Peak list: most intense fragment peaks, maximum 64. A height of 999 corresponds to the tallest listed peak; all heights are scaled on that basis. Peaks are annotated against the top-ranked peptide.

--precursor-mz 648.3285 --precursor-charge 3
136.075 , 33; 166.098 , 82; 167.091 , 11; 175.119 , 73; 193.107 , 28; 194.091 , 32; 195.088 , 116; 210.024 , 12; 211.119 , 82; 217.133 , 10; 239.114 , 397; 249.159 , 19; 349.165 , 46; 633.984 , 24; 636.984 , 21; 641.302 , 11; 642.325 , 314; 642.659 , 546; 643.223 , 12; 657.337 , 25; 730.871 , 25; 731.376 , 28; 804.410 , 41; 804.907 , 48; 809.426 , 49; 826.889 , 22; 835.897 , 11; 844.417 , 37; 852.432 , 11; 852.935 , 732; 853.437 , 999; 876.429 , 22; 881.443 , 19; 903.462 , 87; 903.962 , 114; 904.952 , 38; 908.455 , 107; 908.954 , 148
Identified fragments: {"y1 +R": 175.119, "y6": 809.426, "y10^2": 657.337, "y11^2 +F": 730.871, "y12^2 +F": 804.410, "y13^2 +P": 852.935, "y14^2 +T": 903.462, "b2 +HT": 239.114, "y13-NH3^2": 844.417, "b13-NH3^2": 826.889, "b14-NH3^2": 876.429, "a2": 211.119, "p-H2O^3": 642.325, "p-NH3^3": 642.659, "immonium Y": 136.075, "y11^2 13C": 731.376, "y12^2 13C": 804.907, "y13^2 13C": 853.437, "y14^2 13C": 903.962}
Shortlist:
- HTPFFANYRPQFYVR, 99%
PTMs: none
Chemical formula: C94H127N25O21
Share of listed intensity explained: 83%
Bond coverage: 7 of 14
From protein: Elongation factor Tu (tuf, P74227)
Order not shown by the fragments: A6-R9, P10-V14

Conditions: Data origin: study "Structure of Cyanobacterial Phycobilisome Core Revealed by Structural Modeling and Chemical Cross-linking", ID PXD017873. Species sampled: Synechocystis sp. PCC 6803 substr. GT-S. The digestion used trypsin. The instrument was Q Exactive HF.